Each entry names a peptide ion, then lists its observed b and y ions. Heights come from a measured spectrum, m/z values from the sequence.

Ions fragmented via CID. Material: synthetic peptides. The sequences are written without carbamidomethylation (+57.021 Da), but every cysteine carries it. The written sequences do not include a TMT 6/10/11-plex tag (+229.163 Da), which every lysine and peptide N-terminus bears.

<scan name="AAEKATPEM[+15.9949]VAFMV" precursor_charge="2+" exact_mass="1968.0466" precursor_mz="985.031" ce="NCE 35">
<mass>860.971 787.437 926.491 713.336 751.918 1030.630 702.384 628.866 939.431 929.582 1256.725 372.244 501.287 858.545 301.207 799.412 1403.760 1468.774</mass>
<h>100 70 54 39 27 20 18 14 10 9 5 4 4 4 1 1 1 1</h>
<annotation>"b12++" "b11++" "b13++" "y6" "b10++" "b6" "b9++" "b8++" "y8" "b5" "b8" "b2" "b3" "b4" "b1" "y12++" "b9" "y11"</annotation>
</scan>

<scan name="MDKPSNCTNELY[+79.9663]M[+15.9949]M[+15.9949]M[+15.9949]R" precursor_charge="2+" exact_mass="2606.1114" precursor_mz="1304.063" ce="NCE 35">
<mass>476.238 833.496 1101.381 1215.424 1017.580 1066.448 1131.623 1774.630 1635.787 1677.578 1506.745 1748.871 874.939 972.339 1217.007 1123.961 1392.702 859.255 1991.901 930.548 1143.490 616.225 1590.546 795.776 839.292 996.454 1069.972 1476.503 818.397</mass>
<h>100 89 52 45 41 40 28 26 21 16 13 13 9 9 8 6 6 5 5 4 4 3 3 2 2 2 2 2 1</h>
<annotation>"b2" "b3" "y7" "y8" "b5" "y14++" "b6" "y13" "b10" "y12" "b9" "b11" "b11++" "y6" "b15++" "y15++" "b8" "y5" "b12" "b4" "b14++" "y4" "y11" "y11++" "y12++" "b12++" "b13++" "y10" "b10++"</annotation>
</scan>

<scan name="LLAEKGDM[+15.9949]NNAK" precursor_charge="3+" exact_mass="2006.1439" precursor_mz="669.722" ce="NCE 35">
<mass>593.366 822.434 832.956 343.254 376.276 656.418 776.414</mass>
<h>100 18 18 9 9 9 9</h>
<annotation>"b7++" "y5" "y11++" "b1" "y1" "b4" "y10++"</annotation>
</scan>

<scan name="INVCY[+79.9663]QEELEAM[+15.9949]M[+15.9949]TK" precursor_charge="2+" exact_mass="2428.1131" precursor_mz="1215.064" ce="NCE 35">
<mass>1587.696 1345.570 1458.654 1087.484 842.431 1084.558 1658.733 971.474 556.366 376.276 457.297 716.396 959.426 477.323 624.359 1342.643 986.919 1805.769 771.394 1873.762 1972.830 1216.527 1470.702 1713.731 1952.804 1043.940 343.254 607.304 857.369 937.385</mass>
<h>100 63 58 46 45 40 40 38 30 26 26 26 24 20 16 16 13 13 12 12 11 10 10 8 8 5 4 4 2 2</h>
<annotation>"b10" "b8" "b9" "b6" "y5" "y7" "b11" "y6" "b3" "y1" "b2" "b4" "b5" "y2" "y3" "y9" "y13++" "b12" "y4" "y12" "y13" "b7" "y10" "y11" "b13" "y14++" "b1" "y8++" "y11++" "y12++"</annotation>
</scan>

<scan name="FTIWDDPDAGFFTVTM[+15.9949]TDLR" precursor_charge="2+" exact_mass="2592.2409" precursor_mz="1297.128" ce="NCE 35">
<mass>1007.504 892.477 1586.752 1219.583 1374.672 591.370 1701.779 777.450 478.286 1104.556 1246.614 377.239 745.353 752.361 952.477 1058.488 1099.545 1347.642 1494.710 1641.779 1816.806 851.429 1109.012 1489.699 1841.895</mass>
<h>100 45 44 27 21 11 11 8 6 5 5 3 3 3 3 3 3 3 3 3 3 2 2 2 2</h>
<annotation>"b6" "b5" "y14" "b8" "y12" "b3" "y15" "b4" "b2" "b7" "y10" "b1" "y13++" "y6" "y8" "y18++" "y9" "b10" "b11" "b12" "y16" "y7" "y19++" "y13" "b14"</annotation>
</scan>

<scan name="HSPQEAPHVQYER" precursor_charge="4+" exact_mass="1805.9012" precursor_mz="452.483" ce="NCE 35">
<mass>557.286 595.283 371.859 367.229 480.900 347.680 467.225 694.352 564.775 404.711 677.331 464.735 340.190 500.254 628.805 416.209 544.937 175.119 440.230 227.634 501.923 488.756 276.161 551.314 606.820 879.452 304.162 447.568 679.372 928.464 419.539 670.849 184.118 720.847 752.381 999.501 277.808 298.145 310.159 333.838 376.853 808.415 831.411</mass>
<h>100 87 86 70 68 60 56 49 48 47 46 42 39 33 28 22 22 19 19 12 11 10 8 7 6 6 4 4 4 4 3 3 2 2 2 2 1 1 1 1 1 1 1</h>
<annotation>"b8++" "y4" "b8+++" "b1" "y12+++" "y5++" "y3" "y5" "y9++" "b5++" "y11++" "y7++" "b4++" "y8++" "y10++" "y6++" "b12+++" "y1" "b6++" "b2++" "b11+++" "b7++" "b3++" "b3" "b9++" "b6" "y2" "b10+++" "b4" "y7" "y10+++" "b10++" "b1++" "y12++" "b11++" "y8" "y6+++" "y4++" "y7+++" "y8+++" "y9+++" "b5" "y6"</annotation>
</scan>

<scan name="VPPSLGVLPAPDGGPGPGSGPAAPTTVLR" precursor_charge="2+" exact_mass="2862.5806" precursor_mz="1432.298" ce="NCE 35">
<mass>1491.791 1871.961 1268.182 1372.804 992.634 1703.871 879.550 1985.045 686.420 1160.724 1377.749 1223.674 982.568 523.344 780.482 925.547 723.460 757.457 852.439 936.484 1069.600 1774.908 1280.696 1434.770 1486.847 610.376 1071.071 1089.687 1126.621 1171.129 1219.656 1606.818</mass>
<h>100 51 32 28 22 21 12 10 8 8 8 6 5 4 4 4 3 3 3 3 3 3 2 2 2 1 1 1 1 1 1 1</h>
<annotation>"y17" "y21" "y28++" "b12" "b8" "y19" "b7" "y22" "y6" "b10" "y15" "y13" "y10" "b3" "b6" "y9" "b5" "y7" "y19++" "y21++" "y11" "y20" "y14" "y16" "b14" "b4" "y24++" "b9" "y12" "y26++" "y27++" "y18"</annotation>
</scan>

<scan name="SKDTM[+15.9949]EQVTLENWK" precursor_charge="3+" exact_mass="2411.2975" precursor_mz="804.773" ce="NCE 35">
<mass>697.374 647.839 747.897 1019.572 376.276 395.247 676.398 562.355 868.961 869.930 918.525 925.982 583.810 688.375 789.487 761.892 1118.641</mass>
<h>100 70 70 70 50 50 50 40 40 30 30 30 20 20 20 10 10</h>
<annotation>"b8++" "b7++" "b9++" "y6" "y1" "b3++" "y3" "y2" "b11++" "y12++" "y5" "b12++" "b6++" "y9++" "b3" "y10++" "y7"</annotation>
</scan>

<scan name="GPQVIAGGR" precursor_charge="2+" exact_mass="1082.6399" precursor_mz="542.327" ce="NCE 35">
<mass>611.371 724.456 795.493 797.463 512.303 909.536 287.192 473.283 852.514 175.119 360.199 572.352 289.162 399.235 286.679 700.410 384.244 232.140</mass>
<h>100 91 69 69 43 43 37 27 26 20 17 14 10 9 5 5 4 2</h>
<annotation>"b4" "b5" "b6" "y8" "b3" "b8" "b1" "y5" "b7" "y1" "y4" "y6" "y3" "y8++" "y6++" "y7" "b2" "y2"</annotation>
</scan>